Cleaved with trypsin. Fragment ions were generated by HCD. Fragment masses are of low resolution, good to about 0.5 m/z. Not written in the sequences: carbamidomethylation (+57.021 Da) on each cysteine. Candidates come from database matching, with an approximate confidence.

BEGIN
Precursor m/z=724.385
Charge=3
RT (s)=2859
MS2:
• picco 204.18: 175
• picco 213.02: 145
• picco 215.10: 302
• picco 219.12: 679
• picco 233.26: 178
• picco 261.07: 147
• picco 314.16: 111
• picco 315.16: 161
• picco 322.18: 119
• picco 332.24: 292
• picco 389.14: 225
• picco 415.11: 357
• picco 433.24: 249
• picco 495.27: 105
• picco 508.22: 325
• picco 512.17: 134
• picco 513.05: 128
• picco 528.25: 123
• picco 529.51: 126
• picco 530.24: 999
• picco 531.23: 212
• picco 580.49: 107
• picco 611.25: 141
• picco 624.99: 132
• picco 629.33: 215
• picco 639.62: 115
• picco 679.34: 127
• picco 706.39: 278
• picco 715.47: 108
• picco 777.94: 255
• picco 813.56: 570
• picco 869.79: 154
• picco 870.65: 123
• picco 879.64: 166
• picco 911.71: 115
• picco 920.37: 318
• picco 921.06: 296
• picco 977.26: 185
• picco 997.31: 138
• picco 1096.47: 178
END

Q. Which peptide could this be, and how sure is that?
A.
#1 AFITIANYFNHHIVPTQGK 0.99

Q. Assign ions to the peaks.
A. y2 +GK = 204.18, y5 +PTQ = 530.24, y6 +V = 629.33, y8 +HI = 879.64, y11++ +FNH = 639.62, y13++ +NY = 777.94, y14++ +A = 813.56, y17++ +ITI = 977.26, b2 +AF = 219.12, b12++ = 715.47, b5-H2O = 528.25, b12-H2O++ = 706.39, b3-H2O or y3-H2O = 314.16, y3 or b3 = 332.24, y4 or b4 = 433.24, y15+++ or b15+++ = 580.49, y15++ or b15++ = 869.79, b16-H2O++ or y16-H2O++ = 911.71, y16++ or b16++ = 920.37, y5 13C = 531.23

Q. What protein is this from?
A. Uncharacterized protein YybH (yybH, P37496), residues 51 to 69.

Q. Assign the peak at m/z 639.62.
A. m/z 639.62 corresponds to y11++, i.e. the last 11 residues (FNHHIVPTQGK), charge 2+.

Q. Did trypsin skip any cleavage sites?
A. No missed sites.